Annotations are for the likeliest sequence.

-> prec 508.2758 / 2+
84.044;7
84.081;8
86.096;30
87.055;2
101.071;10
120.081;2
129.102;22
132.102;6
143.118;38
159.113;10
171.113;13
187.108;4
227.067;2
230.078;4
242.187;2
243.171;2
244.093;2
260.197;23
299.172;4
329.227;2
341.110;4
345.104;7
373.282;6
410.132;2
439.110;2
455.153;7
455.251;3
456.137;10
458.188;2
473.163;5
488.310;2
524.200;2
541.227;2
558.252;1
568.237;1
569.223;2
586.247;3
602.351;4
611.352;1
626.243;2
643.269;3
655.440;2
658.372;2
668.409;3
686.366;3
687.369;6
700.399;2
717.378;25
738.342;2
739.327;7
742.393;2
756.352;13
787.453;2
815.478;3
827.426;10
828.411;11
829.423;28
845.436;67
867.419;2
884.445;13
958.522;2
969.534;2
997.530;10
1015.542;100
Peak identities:
mz,ion
84.044,imm Q-NH3
84.081,imm K-NH3
86.096,imm L/I
87.055,imm N
101.071,imm Q
132.102,y1
143.118,a2
171.113,b2
230.078,int(DN)
242.187,y2-H2O
243.171,y2-NH3
244.093,int(QD)
260.197,y2
299.172,b3
345.104,int(DND)
373.282,y3
458.188,int(DNDI)
473.163,int(QDND)
488.310,y4
602.351,y5
626.243,b6-NH3
643.269,b6
717.378,y6
738.342,b7-H2O
739.327,b7-NH3
756.352,b7
827.426,y7-H2O
828.411,y7-NH3
845.436,y7
867.419,b8-NH3
884.445,b8
958.522,y8
1015.542,p
Call: GLQDNDIKL
Confidence in the match: 0.99
Modified residues: none
Matched intensity: 75%
Bond coverage: 8 of 8
Source protein: Ubiquitin carboxyl-terminal hydrolase 13 (USP13, Q92995)
Location: 304-312
Taxon: Homo sapiens
Order not fixed by the main ion series: none

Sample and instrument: The sample comes from Homo sapiens. Sample conditions: run type: fraction series; strain: SK-N-MC expressing HLA-A*02:01; material: cells; health: Ewing sarcoma; treatment: untreated; extract: HLA class I peptides (bb7.2 immunoprecipitation); fraction: 9. Prep note: protease digestion skipped. Spectra from Orbitrap Fusion.